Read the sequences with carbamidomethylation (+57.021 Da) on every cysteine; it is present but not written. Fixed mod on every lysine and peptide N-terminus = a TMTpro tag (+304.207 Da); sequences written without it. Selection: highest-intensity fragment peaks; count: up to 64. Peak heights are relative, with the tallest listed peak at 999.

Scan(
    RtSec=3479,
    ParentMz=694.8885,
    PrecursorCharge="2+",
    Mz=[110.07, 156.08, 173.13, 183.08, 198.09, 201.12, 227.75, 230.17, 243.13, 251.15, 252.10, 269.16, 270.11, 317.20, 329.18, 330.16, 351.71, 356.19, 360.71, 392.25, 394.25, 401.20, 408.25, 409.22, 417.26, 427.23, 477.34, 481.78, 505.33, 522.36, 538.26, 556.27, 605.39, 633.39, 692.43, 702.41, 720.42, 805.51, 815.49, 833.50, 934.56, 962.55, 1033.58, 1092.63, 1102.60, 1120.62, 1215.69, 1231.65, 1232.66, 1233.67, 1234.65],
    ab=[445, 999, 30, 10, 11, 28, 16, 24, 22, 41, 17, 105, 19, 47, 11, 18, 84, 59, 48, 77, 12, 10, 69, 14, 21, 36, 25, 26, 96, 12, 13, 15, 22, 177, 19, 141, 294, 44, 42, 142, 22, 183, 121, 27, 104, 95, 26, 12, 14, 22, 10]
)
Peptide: SLQSLEASLH (confident)
PTMs: only the fixed ones
Chemical formula: C54[13C]7H102N14[15N]2O20
Precursor error: -0.5 ppm
Matched intensity: 88%
Source protein: Structural maintenance of chromosomes protein 3 (SMC3, Q9UQE7)
Position in protein: 759-768
Taxon: Homo sapiens
Measured neutral mass: 1387.762 Da
Order taken from the database: none
Fragment assignments: 110.07 -> imm H, 156.08 -> y1, 173.13 -> int SL-28, 201.12 -> int SL, 243.13 -> int LE, 251.15 -> y2-18, 269.16 -> y2, 329.18 -> int LQS, 330.16 -> int SLE, 356.19 -> y3, 392.25 -> b1, 401.20 -> int SLEA, 409.22 -> y4-18, 427.23 -> y4, 477.34 -> a2, 505.33 -> b2, 538.26 -> y5-18, 556.27 -> y5, 605.39 -> a3, 633.39 -> b3, 692.43 -> a4, 702.41 -> b4-18, 720.42 -> b4, 805.51 -> a5, 815.49 -> b5-18, 833.50 -> b5, 962.55 -> b6, 1033.58 -> b7, 1092.63 -> a8, 1102.60 -> b8-18, 1120.62 -> b8, 1215.69 -> b9-18

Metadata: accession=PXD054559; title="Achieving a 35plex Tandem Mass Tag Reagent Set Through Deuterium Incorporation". Species sampled: Homo sapiens. Sample details: material: cells. Enzyme: trypsin. Dissociation method: HCD.